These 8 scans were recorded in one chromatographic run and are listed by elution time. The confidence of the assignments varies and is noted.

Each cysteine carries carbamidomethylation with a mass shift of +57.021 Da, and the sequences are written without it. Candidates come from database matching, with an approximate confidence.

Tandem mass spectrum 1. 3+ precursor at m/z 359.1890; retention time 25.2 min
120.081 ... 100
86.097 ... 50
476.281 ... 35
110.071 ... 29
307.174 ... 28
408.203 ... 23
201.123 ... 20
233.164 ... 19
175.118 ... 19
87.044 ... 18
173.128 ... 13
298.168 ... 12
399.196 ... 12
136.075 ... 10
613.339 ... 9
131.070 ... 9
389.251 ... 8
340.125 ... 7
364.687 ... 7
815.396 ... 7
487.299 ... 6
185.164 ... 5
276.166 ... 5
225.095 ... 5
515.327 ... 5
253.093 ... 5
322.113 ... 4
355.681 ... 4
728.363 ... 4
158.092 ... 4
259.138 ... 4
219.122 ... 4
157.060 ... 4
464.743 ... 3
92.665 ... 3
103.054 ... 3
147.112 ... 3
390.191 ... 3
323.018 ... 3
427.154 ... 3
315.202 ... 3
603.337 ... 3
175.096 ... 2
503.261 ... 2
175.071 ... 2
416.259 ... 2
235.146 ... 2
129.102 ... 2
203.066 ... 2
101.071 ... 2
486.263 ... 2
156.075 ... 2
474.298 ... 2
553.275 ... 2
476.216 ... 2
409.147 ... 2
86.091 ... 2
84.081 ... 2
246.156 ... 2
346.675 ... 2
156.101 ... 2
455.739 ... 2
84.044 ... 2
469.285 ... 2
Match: FISDHSITR
Match confidence: 0.99
Alternative assignments: none
Fragment assignments:
120.081 ... 100 imm F
86.097 ... 50 imm L/I
476.281 ... 35 y4
110.071 ... 29 imm H
307.174 ... 28 y5²⁺
408.203 ... 23 y7²⁺
201.123 ... 20 int IS
233.164 ... 19 a2
175.118 ... 19 y1
87.044 ... 18 ?
173.128 ... 13 int IS-CO
298.168 ... 12 y5-H2O²⁺
399.196 ... 12 y7-H2O²⁺
136.075 ... 10 ?
613.339 ... 9 y5
131.070 ... 9 ?
389.251 ... 8 y3
340.125 ... 7 int SDH
364.687 ... 7 y6²⁺
815.396 ... 7 y7
487.299 ... 6 ?
185.164 ... 5 ?
276.166 ... 5 y2
225.095 ... 5 int HS
515.327 ... 5 ?
253.093 ... 5 int DH
322.113 ... 4 int SDH-H2O
355.681 ... 4 y6-H2O²⁺
728.363 ... 4 y6
158.092 ... 4 y1-NH3
259.138 ... 4 y2-NH3
219.122 ... 4 ?
157.060 ... 4 ?
464.743 ... 3 y8²⁺
92.665 ... 3 ?
103.054 ... 3 ?
147.112 ... 3 ?
390.191 ... 3 ?
323.018 ... 3 ?
427.154 ... 3 int SDHS
315.202 ... 3 ?
603.337 ... 3 ?
175.096 ... 2 ?
503.261 ... 2 ?
175.071 ... 2 int SD-CO
416.259 ... 2 ?
235.146 ... 2 ?
129.102 ... 2 ?
203.066 ... 2 int SD
101.071 ... 2 ?
486.263 ... 2 ?
156.075 ... 2 ?
474.298 ... 2 ?
553.275 ... 2 ?
476.216 ... 2 ?
409.147 ... 2 ?
86.091 ... 2 ?
84.081 ... 2 ?
246.156 ... 2 ?
346.675 ... 2 ?
156.101 ... 2 ?
455.739 ... 2 y8-H2O²⁺
84.044 ... 2 ?
469.285 ... 2 ?

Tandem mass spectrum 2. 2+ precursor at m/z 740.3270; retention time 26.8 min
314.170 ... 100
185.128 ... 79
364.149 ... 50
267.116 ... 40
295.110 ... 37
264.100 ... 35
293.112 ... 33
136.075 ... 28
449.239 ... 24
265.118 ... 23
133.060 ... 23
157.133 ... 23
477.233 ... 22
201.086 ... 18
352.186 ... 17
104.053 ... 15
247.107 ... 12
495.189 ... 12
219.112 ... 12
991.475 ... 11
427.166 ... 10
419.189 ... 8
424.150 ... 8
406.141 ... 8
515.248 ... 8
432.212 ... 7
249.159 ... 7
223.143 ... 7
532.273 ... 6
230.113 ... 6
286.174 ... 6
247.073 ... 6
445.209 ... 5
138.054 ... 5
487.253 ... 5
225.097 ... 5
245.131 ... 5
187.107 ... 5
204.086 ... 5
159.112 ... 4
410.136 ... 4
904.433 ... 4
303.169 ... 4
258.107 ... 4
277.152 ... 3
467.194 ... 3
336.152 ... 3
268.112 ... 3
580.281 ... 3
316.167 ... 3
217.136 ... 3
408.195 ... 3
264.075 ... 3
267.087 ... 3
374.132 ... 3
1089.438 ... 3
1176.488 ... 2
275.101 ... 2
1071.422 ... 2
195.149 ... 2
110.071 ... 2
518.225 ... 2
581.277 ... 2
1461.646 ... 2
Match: not identified

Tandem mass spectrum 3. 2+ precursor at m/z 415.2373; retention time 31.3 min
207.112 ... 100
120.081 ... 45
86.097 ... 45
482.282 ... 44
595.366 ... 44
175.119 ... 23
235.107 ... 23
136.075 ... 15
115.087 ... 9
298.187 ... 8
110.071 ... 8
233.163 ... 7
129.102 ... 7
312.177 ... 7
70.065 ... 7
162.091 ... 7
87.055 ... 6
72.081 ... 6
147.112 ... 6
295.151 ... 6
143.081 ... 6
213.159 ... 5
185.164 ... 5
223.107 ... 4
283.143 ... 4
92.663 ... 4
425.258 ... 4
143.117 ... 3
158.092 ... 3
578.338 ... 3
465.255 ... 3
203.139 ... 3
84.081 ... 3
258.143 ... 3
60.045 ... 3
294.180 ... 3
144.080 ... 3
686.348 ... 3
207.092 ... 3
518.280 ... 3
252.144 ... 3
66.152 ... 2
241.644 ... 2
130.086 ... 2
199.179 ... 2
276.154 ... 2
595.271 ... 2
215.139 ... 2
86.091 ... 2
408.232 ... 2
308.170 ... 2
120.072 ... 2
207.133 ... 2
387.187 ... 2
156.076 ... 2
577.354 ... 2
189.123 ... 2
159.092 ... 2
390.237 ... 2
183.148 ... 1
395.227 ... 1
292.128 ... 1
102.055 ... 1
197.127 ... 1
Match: SFLGIHR
Match confidence: 0.99
Alternative assignments: none
Fragment assignments:
207.112 ... 100 a2
120.081 ... 45 imm F
86.097 ... 45 imm L/I
482.282 ... 44 y4
595.366 ... 44 y5
175.119 ... 23 y1
235.107 ... 23 b2
136.075 ... 15 ?
115.087 ... 9 ?
298.187 ... 8 y5²⁺
110.071 ... 8 imm H
233.163 ... 7 ?
129.102 ... 7 ?
312.177 ... 7 y2
70.065 ... 7 ?
162.091 ... 7 ?
87.055 ... 6 ?
72.081 ... 6 ?
147.112 ... 6 ?
295.151 ... 6 y2-NH3
143.081 ... 6 ?
213.159 ... 5 ?
185.164 ... 5 ?
223.107 ... 4 ?
283.143 ... 4 ?
92.663 ... 4 ?
425.258 ... 4 y3
143.117 ... 3 ?
158.092 ... 3 y1-NH3
578.338 ... 3 y5-NH3
465.255 ... 3 y4-NH3
203.139 ... 3 ?
84.081 ... 3 ?
258.143 ... 3 ?
60.045 ... 3 a1
294.180 ... 3 ?
144.080 ... 3 ?
686.348 ... 3 ?
207.092 ... 3 ?
518.280 ... 3 ?
252.144 ... 3 ?
66.152 ... 2 ?
241.644 ... 2 y4²⁺
130.086 ... 2 ?
199.179 ... 2 ?
276.154 ... 2 ?
595.271 ... 2 ?
215.139 ... 2 ?
86.091 ... 2 ?
408.232 ... 2 y3-NH3
308.170 ... 2 int GIH
120.072 ... 2 ?
207.133 ... 2 ?
387.187 ... 2 ?
156.076 ... 2 ?
577.354 ... 2 ?
189.123 ... 2 ?
159.092 ... 2 ?
390.237 ... 2 ?
183.148 ... 1 ?
395.227 ... 1 ?
292.128 ... 1 ?
102.055 ... 1 ?
197.127 ... 1 ?

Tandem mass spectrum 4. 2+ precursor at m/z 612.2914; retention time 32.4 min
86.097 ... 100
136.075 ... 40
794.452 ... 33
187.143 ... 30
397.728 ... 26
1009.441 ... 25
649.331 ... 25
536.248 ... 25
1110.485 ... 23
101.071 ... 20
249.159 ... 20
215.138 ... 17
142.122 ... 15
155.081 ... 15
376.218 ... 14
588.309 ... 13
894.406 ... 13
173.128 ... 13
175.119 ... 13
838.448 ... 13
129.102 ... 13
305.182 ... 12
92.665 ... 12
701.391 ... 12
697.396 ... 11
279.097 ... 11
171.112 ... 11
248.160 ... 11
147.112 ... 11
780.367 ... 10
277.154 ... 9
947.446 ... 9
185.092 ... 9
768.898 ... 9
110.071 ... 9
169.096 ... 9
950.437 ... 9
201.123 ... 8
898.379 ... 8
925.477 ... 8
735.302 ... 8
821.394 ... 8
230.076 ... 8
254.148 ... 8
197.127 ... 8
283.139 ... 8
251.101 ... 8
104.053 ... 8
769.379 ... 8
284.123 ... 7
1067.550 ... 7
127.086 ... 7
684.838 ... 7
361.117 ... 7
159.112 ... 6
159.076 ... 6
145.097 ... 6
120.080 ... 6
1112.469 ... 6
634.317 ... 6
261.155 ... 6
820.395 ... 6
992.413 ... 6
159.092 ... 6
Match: ITDNMLCAGTK
Match confidence: 0.99
Alternative assignments: none
Fragment assignments:
86.097 ... 100 imm L/I
136.075 ... 40 ?
794.452 ... 33 ?
187.143 ... 30 a2
397.728 ... 26 ?
1009.441 ... 25 y9
649.331 ... 25 y6
536.248 ... 25 y5
1110.485 ... 23 y10
101.071 ... 20 ?
249.159 ... 20 ?
215.138 ... 17 b2
142.122 ... 15 ?
155.081 ... 15 ?
376.218 ... 14 y4
588.309 ... 13 ?
894.406 ... 13 y8
173.128 ... 13 ?
175.119 ... 13 ?
838.448 ... 13 ?
129.102 ... 13 y1-H2O
305.182 ... 12 y3
92.665 ... 12 ?
701.391 ... 12 ?
697.396 ... 11 ?
279.097 ... 11 ?
171.112 ... 11 ?
248.160 ... 11 y2
147.112 ... 11 y1
780.367 ... 10 y7
277.154 ... 9 ?
947.446 ... 9 ?
185.092 ... 9 ?
768.898 ... 9 ?
110.071 ... 9 ?
169.096 ... 9 ?
950.437 ... 9 ?
201.123 ... 8 ?
898.379 ... 8 ?
925.477 ... 8 ?
735.302 ... 8 ?
821.394 ... 8 ?
230.076 ... 8 ?
254.148 ... 8 ?
197.127 ... 8 b2-H2O
283.139 ... 8 ?
251.101 ... 8 ?
104.053 ... 8 imm M
769.379 ... 8 ?
284.123 ... 7 ?
1067.550 ... 7 ?
127.086 ... 7 ?
684.838 ... 7 ?
361.117 ... 7 int DNM
159.112 ... 6 ?
159.076 ... 6 ?
145.097 ... 6 ?
120.080 ... 6 ?
1112.469 ... 6 ?
634.317 ... 6 ?
261.155 ... 6 ?
820.395 ... 6 ?
992.413 ... 6 y9-NH3
159.092 ... 6 ?

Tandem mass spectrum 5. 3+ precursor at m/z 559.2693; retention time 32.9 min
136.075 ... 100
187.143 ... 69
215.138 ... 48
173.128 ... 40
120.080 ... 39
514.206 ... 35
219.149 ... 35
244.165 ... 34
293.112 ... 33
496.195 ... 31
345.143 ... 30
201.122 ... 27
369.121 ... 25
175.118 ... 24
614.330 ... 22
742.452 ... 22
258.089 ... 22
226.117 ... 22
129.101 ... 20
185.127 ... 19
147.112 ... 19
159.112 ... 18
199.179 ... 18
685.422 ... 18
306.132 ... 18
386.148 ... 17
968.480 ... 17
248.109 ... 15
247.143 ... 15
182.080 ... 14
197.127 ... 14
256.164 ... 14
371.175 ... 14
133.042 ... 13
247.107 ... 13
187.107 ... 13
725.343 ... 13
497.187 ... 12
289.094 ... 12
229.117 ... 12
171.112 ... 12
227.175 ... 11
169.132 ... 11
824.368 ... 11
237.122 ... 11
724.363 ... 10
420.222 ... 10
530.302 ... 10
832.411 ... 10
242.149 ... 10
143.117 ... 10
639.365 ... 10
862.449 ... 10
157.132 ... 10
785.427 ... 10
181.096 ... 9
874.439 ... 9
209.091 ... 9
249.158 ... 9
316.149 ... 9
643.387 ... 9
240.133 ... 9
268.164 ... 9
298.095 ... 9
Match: QPCQPPPQEPCIPK
Match confidence: 0.99
Alternative assignments: none
Fragment assignments:
136.075 ... 100 ?
187.143 ... 69 ?
215.138 ... 48 ?
173.128 ... 40 ?
120.080 ... 39 ?
514.206 ... 35 b4
219.149 ... 35 ?
244.165 ... 34 y2
293.112 ... 33 ?
496.195 ... 31 b4-H2O
345.143 ... 30 ?
201.122 ... 27 ?
369.121 ... 25 b3-NH3
175.118 ... 24 ?
614.330 ... 22 y5
742.452 ... 22 ?
258.089 ... 22 ?
226.117 ... 22 b2
129.101 ... 20 y1-H2O
185.127 ... 19 ?
147.112 ... 19 y1
159.112 ... 18 ?
199.179 ... 18 ?
685.422 ... 18 ?
306.132 ... 18 ?
386.148 ... 17 b3
968.480 ... 17 y8
248.109 ... 15 ?
247.143 ... 15 ?
182.080 ... 14 ?
197.127 ... 14 ?
256.164 ... 14 ?
371.175 ... 14 ?
133.042 ... 13 imm C(cam)
247.107 ... 13 ?
187.107 ... 13 ?
725.343 ... 13 ?
497.187 ... 12 ?
289.094 ... 12 ?
229.117 ... 12 ?
171.112 ... 12 ?
227.175 ... 11 ?
169.132 ... 11 ?
824.368 ... 11 ?
237.122 ... 11 ?
724.363 ... 10 ?
420.222 ... 10 ?
530.302 ... 10 ?
832.411 ... 10 ?
242.149 ... 10 ?
143.117 ... 10 ?
639.365 ... 10 ?
862.449 ... 10 ?
157.132 ... 10 ?
785.427 ... 10 ?
181.096 ... 9 ?
874.439 ... 9 ?
209.091 ... 9 b2-NH3
249.158 ... 9 ?
316.149 ... 9 ?
643.387 ... 9 ?
240.133 ... 9 ?
268.164 ... 9 ?
298.095 ... 9 ?

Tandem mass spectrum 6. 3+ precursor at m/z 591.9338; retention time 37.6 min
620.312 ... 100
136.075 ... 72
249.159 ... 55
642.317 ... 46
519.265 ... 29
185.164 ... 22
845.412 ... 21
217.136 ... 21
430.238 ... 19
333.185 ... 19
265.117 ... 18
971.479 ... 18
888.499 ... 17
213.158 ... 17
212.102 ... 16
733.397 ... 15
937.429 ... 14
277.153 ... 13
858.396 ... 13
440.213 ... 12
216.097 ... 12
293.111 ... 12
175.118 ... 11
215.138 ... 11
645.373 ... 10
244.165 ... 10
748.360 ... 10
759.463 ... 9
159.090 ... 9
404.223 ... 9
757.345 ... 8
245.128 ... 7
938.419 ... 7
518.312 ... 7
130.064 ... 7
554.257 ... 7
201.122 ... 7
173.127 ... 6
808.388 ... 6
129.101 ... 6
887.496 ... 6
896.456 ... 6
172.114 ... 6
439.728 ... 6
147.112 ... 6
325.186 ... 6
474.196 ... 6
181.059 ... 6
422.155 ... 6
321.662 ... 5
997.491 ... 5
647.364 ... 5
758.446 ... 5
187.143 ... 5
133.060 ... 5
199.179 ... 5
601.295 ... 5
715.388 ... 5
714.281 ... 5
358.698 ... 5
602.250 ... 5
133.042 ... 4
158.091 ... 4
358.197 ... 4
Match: SQPNLDNCPFNDQPK
Match confidence: 0.90
Alternative assignments: none
Fragment assignments:
620.312 ... 100 ?
136.075 ... 72 ?
249.159 ... 55 ?
642.317 ... 46 ?
519.265 ... 29 ?
185.164 ... 22 ?
845.412 ... 21 y7
217.136 ... 21 ?
430.238 ... 19 ?
333.185 ... 19 ?
265.117 ... 18 ?
971.479 ... 18 ?
888.499 ... 17 ?
213.158 ... 17 ?
212.102 ... 16 ?
733.397 ... 15 ?
937.429 ... 14 ?
277.153 ... 13 ?
858.396 ... 13 ?
440.213 ... 12 ?
216.097 ... 12 b2
293.111 ... 12 ?
175.118 ... 11 ?
215.138 ... 11 ?
645.373 ... 10 ?
244.165 ... 10 y2
748.360 ... 10 y6
759.463 ... 9 ?
159.090 ... 9 ?
404.223 ... 9 ?
757.345 ... 8 ?
245.128 ... 7 ?
938.419 ... 7 ?
518.312 ... 7 ?
130.064 ... 7 ?
554.257 ... 7 ?
201.122 ... 7 ?
173.127 ... 6 ?
808.388 ... 6 ?
129.101 ... 6 y1-H2O
887.496 ... 6 ?
896.456 ... 6 ?
172.114 ... 6 ?
439.728 ... 6 ?
147.112 ... 6 y1
325.186 ... 6 ?
474.196 ... 6 ?
181.059 ... 6 ?
422.155 ... 6 ?
321.662 ... 5 ?
997.491 ... 5 ?
647.364 ... 5 ?
758.446 ... 5 ?
187.143 ... 5 ?
133.060 ... 5 ?
199.179 ... 5 ?
601.295 ... 5 y5
715.388 ... 5 ?
714.281 ... 5 ?
358.698 ... 5 ?
602.250 ... 5 ?
133.042 ... 4 imm C(cam)
158.091 ... 4 ?
358.197 ... 4 ?

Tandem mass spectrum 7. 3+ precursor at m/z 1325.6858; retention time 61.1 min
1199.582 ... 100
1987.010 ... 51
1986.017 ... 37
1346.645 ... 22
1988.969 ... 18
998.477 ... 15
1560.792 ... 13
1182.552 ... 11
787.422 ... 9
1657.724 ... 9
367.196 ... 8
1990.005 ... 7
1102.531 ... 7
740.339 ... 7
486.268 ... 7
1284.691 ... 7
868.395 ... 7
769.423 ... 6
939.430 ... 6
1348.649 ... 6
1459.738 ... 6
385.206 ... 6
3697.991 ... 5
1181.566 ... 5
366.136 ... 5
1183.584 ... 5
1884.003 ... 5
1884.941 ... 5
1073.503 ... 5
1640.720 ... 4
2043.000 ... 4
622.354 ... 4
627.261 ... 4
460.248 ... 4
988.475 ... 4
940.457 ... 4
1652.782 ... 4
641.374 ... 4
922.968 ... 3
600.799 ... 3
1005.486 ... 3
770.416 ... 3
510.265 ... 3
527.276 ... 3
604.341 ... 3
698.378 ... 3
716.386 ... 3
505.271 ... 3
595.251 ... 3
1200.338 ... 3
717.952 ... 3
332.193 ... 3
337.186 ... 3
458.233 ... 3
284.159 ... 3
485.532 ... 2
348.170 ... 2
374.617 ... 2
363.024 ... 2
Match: not identified

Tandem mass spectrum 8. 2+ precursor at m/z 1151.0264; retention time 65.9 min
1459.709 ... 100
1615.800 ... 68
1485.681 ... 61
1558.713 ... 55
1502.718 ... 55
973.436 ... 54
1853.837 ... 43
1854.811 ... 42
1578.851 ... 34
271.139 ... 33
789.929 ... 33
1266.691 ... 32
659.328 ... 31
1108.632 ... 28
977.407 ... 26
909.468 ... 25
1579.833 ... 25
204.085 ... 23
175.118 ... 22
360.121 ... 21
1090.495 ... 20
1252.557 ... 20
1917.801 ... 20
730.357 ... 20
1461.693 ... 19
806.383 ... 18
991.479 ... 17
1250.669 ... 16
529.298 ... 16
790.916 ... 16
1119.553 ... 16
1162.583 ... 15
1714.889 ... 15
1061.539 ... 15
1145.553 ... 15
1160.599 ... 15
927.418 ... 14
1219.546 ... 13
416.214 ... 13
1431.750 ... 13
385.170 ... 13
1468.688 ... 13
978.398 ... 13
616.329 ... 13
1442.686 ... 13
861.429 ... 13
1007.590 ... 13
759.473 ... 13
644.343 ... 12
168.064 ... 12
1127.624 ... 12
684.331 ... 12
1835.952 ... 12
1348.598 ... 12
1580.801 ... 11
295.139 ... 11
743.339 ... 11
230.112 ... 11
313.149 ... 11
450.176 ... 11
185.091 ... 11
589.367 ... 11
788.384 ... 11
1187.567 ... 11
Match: AAQLPDM[+15.9949]PLEELGQQVDCDR
Match confidence: 0.99
Alternative assignments: none
Fragment assignments:
1459.709 ... 100 ?
1615.800 ... 68 ?
1485.681 ... 61 ?
1558.713 ... 55 y13
1502.718 ... 55 ?
973.436 ... 54 ?
1853.837 ... 43 y16-CH4SO
1854.811 ... 42 ?
1578.851 ... 34 ?
271.139 ... 33 b3
789.929 ... 33 ?
1266.691 ... 32 ?
659.328 ... 31 ?
1108.632 ... 28 ?
977.407 ... 26 y8
909.468 ... 25 ?
1579.833 ... 25 ?
204.085 ... 23 ?
175.118 ... 22 y1
360.121 ... 21 ?
1090.495 ... 20 y9
1252.557 ... 20 ?
1917.801 ... 20 y16
730.357 ... 20 ?
1461.693 ... 19 ?
806.383 ... 18 ?
991.479 ... 17 ?
1250.669 ... 16 ?
529.298 ... 16 ?
790.916 ... 16 ?
1119.553 ... 16 ?
1162.583 ... 15 ?
1714.889 ... 15 ?
1061.539 ... 15 ?
1145.553 ... 15 ?
1160.599 ... 15 ?
927.418 ... 14 ?
1219.546 ... 13 y10
416.214 ... 13 ?
1431.750 ... 13 ?
385.170 ... 13 ?
1468.688 ... 13 ?
978.398 ... 13 ?
616.329 ... 13 ?
1442.686 ... 13 ?
861.429 ... 13 ?
1007.590 ... 13 ?
759.473 ... 13 ?
644.343 ... 12 ?
168.064 ... 12 ?
1127.624 ... 12 ?
684.331 ... 12 ?
1835.952 ... 12 ?
1348.598 ... 12 y11
1580.801 ... 11 ?
295.139 ... 11 ?
743.339 ... 11 b7
230.112 ... 11 ?
313.149 ... 11 ?
450.176 ... 11 y3
185.091 ... 11 ?
589.367 ... 11 ?
788.384 ... 11 ?
1187.567 ... 11 ?

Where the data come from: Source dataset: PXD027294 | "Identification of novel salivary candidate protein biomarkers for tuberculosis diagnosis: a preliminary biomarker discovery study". Sample species: Homo sapiens. Salivary proteins methanol/chloroform precipitated, FASP trypsin digestion, C18 desalting; nanoLC C18 (60 min 6-40% acetonitrile gradient) on Q Exactive Orbitrap, top-10 data-dependent acquisition, positive mode. Recorded for this sample: material: saliva. The peptides result from digestion with trypsin. The measurements used Q Exactive as the mass spectrometer and HCD for fragmentation.